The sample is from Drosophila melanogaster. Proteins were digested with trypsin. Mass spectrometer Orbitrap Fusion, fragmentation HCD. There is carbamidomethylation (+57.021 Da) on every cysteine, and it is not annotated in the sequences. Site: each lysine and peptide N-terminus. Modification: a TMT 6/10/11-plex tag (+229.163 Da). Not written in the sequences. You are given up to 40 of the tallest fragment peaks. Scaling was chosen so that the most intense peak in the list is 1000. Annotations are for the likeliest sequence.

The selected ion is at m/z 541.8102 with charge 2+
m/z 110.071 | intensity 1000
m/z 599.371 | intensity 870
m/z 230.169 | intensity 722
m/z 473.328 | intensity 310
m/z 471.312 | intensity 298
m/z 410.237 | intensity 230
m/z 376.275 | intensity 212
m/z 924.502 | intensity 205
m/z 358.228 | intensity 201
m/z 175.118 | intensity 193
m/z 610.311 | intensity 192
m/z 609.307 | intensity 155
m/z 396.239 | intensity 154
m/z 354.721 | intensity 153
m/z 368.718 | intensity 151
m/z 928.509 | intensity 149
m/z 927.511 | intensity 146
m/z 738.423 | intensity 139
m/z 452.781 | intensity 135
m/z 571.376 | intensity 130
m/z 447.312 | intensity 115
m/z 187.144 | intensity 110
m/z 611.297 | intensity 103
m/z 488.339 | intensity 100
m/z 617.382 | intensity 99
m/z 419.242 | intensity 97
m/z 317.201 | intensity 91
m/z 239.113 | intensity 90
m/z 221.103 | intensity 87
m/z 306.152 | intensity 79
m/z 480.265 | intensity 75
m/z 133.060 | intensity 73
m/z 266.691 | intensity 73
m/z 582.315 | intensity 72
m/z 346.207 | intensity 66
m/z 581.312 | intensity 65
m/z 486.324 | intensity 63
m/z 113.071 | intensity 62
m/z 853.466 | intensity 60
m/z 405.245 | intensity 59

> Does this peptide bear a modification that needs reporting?
Modifications to report: none.

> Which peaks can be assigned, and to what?
175.118 y(1); 738.423 y(6); 611.297 b(3); 317.201 a(1); 110.071 imm. H; 230.169 intact tag

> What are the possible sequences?
DHELALR - 0.95

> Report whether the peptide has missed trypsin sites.
None.

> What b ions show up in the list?
b3.

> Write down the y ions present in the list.
y1 and y6.